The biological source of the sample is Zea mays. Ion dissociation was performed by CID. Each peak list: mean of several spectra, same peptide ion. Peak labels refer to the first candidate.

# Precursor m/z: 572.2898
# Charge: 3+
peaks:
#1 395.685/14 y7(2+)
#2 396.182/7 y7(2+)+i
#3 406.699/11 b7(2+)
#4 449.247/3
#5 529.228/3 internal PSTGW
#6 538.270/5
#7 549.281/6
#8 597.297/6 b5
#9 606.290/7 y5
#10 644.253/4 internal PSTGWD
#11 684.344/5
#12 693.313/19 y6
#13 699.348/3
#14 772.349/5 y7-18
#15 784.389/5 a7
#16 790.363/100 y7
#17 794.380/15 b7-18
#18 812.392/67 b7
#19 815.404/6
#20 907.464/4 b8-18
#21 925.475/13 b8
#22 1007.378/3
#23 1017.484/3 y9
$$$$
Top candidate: LQFHATNIPSTGWDK
Est. probability: 90%
PTMs: none | Chemical formula: C78H115N21O23 | Calculated mass: 1713.8475 Da | Order not shown by the fragments: L1-A5, T11-K15